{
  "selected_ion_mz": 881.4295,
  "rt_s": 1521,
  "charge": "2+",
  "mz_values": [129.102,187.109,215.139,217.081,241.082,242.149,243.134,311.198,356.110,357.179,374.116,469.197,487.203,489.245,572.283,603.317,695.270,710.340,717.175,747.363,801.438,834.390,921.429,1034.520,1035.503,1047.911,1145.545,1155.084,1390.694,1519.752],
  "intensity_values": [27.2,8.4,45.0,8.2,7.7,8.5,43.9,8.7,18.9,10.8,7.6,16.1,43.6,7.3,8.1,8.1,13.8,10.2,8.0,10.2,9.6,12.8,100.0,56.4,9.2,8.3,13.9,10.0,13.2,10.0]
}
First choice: IEEDLQISSNNDEKK (confidence 0.99)
Chemical formula: C72H120N20O31; Calculated mass: 1760.8428 Da; Precursor mass error: +0.9 ppm; Cleavages seen: 7 of 14; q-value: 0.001; Protein: 60 kDa chaperonin (PF3D7_1232100, Q8I0V3); Position in protein: 511-525; Order not shown by the fragments: I1-E2, L5-Q6, N10-K15
Matched peaks:
129.102: y1-H2O
215.139: a2
242.149: int(LQ)
243.134: b2
357.179: int(DLQ)
469.197: b4-H2O
487.203: b4
710.340: b6-H2O
747.363: y6
834.390: y7
921.429: y8
1034.520: y9
1145.545: y10-NH3
1390.694: y12
1519.752: y13

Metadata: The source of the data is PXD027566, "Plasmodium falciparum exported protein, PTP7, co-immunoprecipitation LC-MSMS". Source organism: Plasmodium falciparum 3D7. The sample: material: infected red blood cells, mid-trophozoite stage; genotype: PTP7-GFP endogenous tag; treatment: GFP-Trap pull-down of PTP7-GFP; time: mid-trophozoite stage; medium: RPMI 1640 with human serum and AlbuMAX II, human red blood cells; extract: co-immunoprecipitation eluate (GFP-Trap). The enzyme used for digestion was trypsin. Instrument: Q Exactive HF.